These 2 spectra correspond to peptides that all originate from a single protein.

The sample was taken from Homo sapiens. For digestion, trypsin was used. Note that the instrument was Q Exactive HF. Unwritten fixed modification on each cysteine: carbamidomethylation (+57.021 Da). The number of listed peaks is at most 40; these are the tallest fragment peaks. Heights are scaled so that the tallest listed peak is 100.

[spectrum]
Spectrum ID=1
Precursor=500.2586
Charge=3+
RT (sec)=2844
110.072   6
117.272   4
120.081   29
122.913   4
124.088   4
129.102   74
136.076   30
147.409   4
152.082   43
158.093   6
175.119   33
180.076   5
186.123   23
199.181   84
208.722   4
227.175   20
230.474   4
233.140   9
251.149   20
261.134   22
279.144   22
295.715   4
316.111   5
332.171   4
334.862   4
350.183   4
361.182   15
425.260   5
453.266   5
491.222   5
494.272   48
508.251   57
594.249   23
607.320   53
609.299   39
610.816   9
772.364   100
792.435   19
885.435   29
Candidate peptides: {"(ac)-HVAEDLGKVFGER": "85%"}
Peak annotations: {"110.072": "imm H", "120.081": "imm F", "152.082": "a1", "158.093": "y1-NH3", "175.119": "y1", "180.076": "b1", "186.123": "int. GK", "251.149": "a2", "261.134": "b2-H2O", "279.144": "b2", "316.111": "int. AED", "332.171": "b3-H2O", "350.183": "b3", "361.182": "y3", "453.266": "y8++", "491.222": "y4-NH3", "508.251": "y4", "594.249": "b5", "607.320": "y5", "610.816": "y11++", "792.435": "y7"}

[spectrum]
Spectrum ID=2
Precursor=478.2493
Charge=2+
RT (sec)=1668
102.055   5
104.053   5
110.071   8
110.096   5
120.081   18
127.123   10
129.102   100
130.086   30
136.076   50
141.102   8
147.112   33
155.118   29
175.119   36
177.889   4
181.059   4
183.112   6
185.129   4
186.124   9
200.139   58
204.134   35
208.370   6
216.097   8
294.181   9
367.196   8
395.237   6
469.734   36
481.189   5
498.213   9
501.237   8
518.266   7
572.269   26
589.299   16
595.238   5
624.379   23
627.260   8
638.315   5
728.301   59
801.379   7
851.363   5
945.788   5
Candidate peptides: {"(+26)-KYEAAYGK": "90%"}
Peak annotations: {"102.055": "imm E", "127.123": "a1", "129.102": "y1-H2O", "130.086": "y1-NH3", "136.076": "imm Y", "147.112": "y1", "155.118": "b1", "186.124": "y2-H2O", "204.134": "y2", "367.196": "y3", "469.734": "parent-NH3++", "501.237": "b4-NH3", "518.266": "b4", "572.269": "b5-NH3", "589.299": "b5", "638.315": "y6", "801.379": "y7"}

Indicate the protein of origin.
Trifunctional enzyme subunit alpha, mitochondrial (HADHA, P40939).

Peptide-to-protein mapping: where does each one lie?
HVAEDLGKVFGER (598-610), KYEAAYGK (735-742).

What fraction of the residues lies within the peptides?
Sequence coverage is 3% (21 of 763 residues).